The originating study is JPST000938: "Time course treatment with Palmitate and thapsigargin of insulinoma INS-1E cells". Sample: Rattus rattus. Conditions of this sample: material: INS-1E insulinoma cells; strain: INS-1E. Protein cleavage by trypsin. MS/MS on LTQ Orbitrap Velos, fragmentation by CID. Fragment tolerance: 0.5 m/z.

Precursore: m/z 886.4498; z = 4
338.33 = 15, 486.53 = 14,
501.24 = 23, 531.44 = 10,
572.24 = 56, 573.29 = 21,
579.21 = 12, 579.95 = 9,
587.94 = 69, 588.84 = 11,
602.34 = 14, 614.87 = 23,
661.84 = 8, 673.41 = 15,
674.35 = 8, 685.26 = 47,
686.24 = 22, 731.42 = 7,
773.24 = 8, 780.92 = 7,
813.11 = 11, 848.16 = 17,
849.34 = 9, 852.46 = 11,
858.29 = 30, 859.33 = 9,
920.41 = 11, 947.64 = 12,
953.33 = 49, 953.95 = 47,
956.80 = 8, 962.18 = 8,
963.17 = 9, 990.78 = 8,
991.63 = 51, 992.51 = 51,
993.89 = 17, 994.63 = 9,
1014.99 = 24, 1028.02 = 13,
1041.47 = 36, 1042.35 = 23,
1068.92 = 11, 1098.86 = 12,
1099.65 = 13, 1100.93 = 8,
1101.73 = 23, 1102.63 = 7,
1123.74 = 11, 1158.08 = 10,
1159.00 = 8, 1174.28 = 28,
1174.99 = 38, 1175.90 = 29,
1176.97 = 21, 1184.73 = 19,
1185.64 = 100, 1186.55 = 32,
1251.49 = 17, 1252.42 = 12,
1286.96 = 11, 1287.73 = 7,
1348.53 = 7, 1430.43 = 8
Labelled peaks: {"587.94": "y9^2", "572.24": "y4", "992.51": "b17^2", "685.26": "y5", "1041.47": "b18^2", "858.29": "b6", "1174.28": "y9", "501.24": "y3", "1101.73": "y19^2", "686.24": "y5 13C", "573.29": "y4 13C", "848.16": "y6", "993.89": "y17^2", "1251.49": "y22^2", "673.41": "b4", "602.34": "b3", "1098.86": "b19^2", "1286.96": "y23^2", "920.41": "y16^2", "1158.08": "y20^2", "859.33": "b6 13C", "849.34": "y6 13C", "962.18": "y7", "956.80": "b16^2", "674.35": "b4 13C", "731.42": "y12^2", "780.92": "y13^2", "1348.53": "b24^2"}
Plausible peptides:
  [+304.2054]-LLAAGQLADALSQFHAAVDGDPDNYIAYYR - 99%
PTMs: an iTRAQ 8-plex tag on the N-terminus | Theoretical neutral mass: 3541.7785 Da | Intensity explained: 46% | Bond coverage: 19 of 29 | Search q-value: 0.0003 | Precursor neutral mass: 3541.770 Da